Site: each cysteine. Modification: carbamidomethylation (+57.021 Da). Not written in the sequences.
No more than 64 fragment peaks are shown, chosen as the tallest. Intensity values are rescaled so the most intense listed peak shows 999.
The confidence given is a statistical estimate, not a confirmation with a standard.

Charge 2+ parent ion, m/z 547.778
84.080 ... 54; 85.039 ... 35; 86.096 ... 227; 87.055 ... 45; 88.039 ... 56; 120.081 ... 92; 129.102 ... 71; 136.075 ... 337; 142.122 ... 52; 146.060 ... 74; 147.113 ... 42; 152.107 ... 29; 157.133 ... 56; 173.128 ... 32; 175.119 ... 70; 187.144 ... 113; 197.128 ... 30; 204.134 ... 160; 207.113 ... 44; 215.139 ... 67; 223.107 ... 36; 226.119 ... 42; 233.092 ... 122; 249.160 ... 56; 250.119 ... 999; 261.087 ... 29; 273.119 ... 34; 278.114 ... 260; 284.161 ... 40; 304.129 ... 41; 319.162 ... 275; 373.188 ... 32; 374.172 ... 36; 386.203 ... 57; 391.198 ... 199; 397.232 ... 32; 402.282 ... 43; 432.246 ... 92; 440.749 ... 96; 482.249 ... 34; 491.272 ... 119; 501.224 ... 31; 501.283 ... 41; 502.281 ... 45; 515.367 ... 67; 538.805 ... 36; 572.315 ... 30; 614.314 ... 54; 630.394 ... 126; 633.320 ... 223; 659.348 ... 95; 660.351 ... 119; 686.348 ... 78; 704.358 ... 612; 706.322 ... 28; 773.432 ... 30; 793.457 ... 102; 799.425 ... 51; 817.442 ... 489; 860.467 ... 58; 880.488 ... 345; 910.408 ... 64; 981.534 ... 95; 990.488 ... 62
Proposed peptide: NYIASNLN(deam)GK
ID confidence: near certain
Also possible: nothing close
PTMs: deamidation on N8
Calculated mass: 1093.5404 Da
Explained intensity: 61%
Bonds covered: 7 of 9
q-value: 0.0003
Observed mass: 1093.541 Da
Annotation:
84.080 ... 54 [Imm-K-NH3]; 85.039 ... 35 [?]; 86.096 ... 227 [Imm-L/I]; 87.055 ... 45 [a(1)]; 88.039 ... 56 [?]; 120.081 ... 92 [?]; 129.102 ... 71 [y(1)-H2O]; 136.075 ... 337 [Imm-Y]; 142.122 ... 52 [?]; 146.060 ... 74 [?]; 147.113 ... 42 [y(1)]; 152.107 ... 29 [?]; 157.133 ... 56 [?]; 173.128 ... 32 [?]; 175.119 ... 70 [?]; 187.144 ... 113 [?]; 197.128 ... 30 [?]; 204.134 ... 160 [y(2)]; 207.113 ... 44 [?]; 215.139 ... 67 [?]; 223.107 ... 36 [?]; 226.119 ... 42 [?]; 233.092 ... 122 [?]; 249.160 ... 56 [?]; 250.119 ... 999 [a(2)]; 261.087 ... 29 [b(2)-NH3]; 273.119 ... 34 [ASN internal]; 278.114 ... 260 [b(2)]; 284.161 ... 40 [?]; 304.129 ... 41 [?]; 319.162 ... 275 [y(3)]; 373.188 ... 32 [b(3)-H2O]; 374.172 ... 36 [b(3)-NH3]; 386.203 ... 57 [IASN internal]; 391.198 ... 199 [b(3)]; 397.232 ... 32 [?]; 402.282 ... 43 [?]; 432.246 ... 92 [y(4)]; 440.749 ... 96 [?]; 482.249 ... 34 [?]; 491.272 ... 119 [?]; 501.224 ... 31 [?]; 501.283 ... 41 [?]; 502.281 ... 45 [?]; 515.367 ... 67 [?]; 538.805 ... 36 [?]; 572.315 ... 30 [?]; 614.314 ... 54 [?]; 630.394 ... 126 [?]; 633.320 ... 223 [y(6)]; 659.348 ... 95 [?]; 660.351 ... 119 [?]; 686.348 ... 78 [y(7)-H2O]; 704.358 ... 612 [y(7)]; 706.322 ... 28 [?]; 773.432 ... 30 [?]; 793.457 ... 102 [?]; 799.425 ... 51 [y(8)-H2O]; 817.442 ... 489 [y(8)]; 860.467 ... 58 [?]; 880.488 ... 345 [?]; 910.408 ... 64 [?]; 981.534 ... 95 [?]; 990.488 ... 62 [?]

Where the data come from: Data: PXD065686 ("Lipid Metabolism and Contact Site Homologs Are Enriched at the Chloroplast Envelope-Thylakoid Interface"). Sampled organism(s): Lathyrus oleraceus. Experimental condition: material: chloroplast membrane fraction; extract: sucrose gradient membrane fraction, in-gel tryptic digest. The enzyme used for digestion was trypsin. Data were collected on Orbitrap Eclipse.